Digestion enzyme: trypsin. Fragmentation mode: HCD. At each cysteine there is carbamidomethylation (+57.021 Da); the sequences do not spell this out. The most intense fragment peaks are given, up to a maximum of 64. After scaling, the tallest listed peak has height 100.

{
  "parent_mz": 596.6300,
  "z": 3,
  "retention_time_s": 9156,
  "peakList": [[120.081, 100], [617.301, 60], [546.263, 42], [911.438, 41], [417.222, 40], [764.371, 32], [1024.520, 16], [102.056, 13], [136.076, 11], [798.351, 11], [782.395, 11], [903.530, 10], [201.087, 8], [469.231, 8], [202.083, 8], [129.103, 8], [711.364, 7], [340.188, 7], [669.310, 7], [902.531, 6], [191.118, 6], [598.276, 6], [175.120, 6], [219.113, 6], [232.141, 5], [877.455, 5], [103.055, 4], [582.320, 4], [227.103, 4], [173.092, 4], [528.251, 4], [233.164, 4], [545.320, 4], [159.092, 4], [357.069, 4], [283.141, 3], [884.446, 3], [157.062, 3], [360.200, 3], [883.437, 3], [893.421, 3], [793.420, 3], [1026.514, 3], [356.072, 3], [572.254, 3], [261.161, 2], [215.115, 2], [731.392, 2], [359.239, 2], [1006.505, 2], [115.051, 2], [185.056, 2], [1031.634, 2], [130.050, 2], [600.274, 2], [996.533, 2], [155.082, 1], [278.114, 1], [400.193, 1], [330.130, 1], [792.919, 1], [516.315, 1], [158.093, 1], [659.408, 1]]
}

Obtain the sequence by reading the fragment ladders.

The 3+ precursor ion, m/z 596.6300, has neutral mass 1786.868 Da.

Take water plus a proton (19.018) as the start and read the y series from the C-terminus:
y1 175.120: +156.102 = R
y2 232.141: +57.021 = G
y3 360.200: +128.059 = Q
y4 417.222: +57.022 = G
y5 546.263: +129.041 = E
y6 617.301: +71.038 = A
y7 764.371: +147.070 = F
y8 877.455: +113.084 = L/I
y9 1006.505: +129.050 = E
How far from the last y ion to MH+? 781.37 = a stretch that the mass alone does not identify

b ions read from the N-terminal end; the starting point is a proton (1.007):
b ion 340.188: +339.181 = a stretch that the mass alone does not identify
b ion 582.320: +242.132 = tentatively E + L/I, or K + N, order unknown
b ion 711.364: +129.044 = E
b ion 782.395: +71.031 = A
b ion 911.438: +129.043 = E
b ion 1024.520: +113.082 = L/I

Reading, N- to C-terminus: [339.181 Da][242.132 Da]EAELFAEGQGR (unresolved stretches are given as masses). Leu and Ile weigh the same, so both are written L.

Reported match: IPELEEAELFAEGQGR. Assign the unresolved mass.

IPE accounts for the 339.181 gap (calc. 339.179).
LE accounts for the 242.132 gap (calc. 242.127).
Peptide mass: 1786.874 Da (calculated).

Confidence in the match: very likely
What each peak is: 175.120 is y1, 232.141 is y2, 360.200 is y3, 417.222 is y4, 546.263 is y5, 617.301 is y6, 764.371 is y7, 877.455 is y8, 1006.505 is y9, 340.188 is b3, 582.320 is b5, 711.364 is b6, 782.395 is b7, 911.438 is b8, 1024.520 is b9, 158.093 is y1-NH3, 215.115 is y2-NH3, 400.193 is y4-NH3, 528.251 is y5-H2O, 600.274 is y6-NH3, 893.421 is b8-H2O, 996.533 is a9, 173.092 is internal EA-CO, 191.118 is internal FA-CO, 201.087 is internal EA, 219.113 is internal FA, 227.103 is internal PE, 233.164 is internal LF-CO, 261.161 is internal LF, 330.130 is internal EEA, 469.231 is internal PELE, 598.276 is internal PELEE, 669.310 is internal PELEEA, 102.056 is imm(E), 120.081 is imm(F)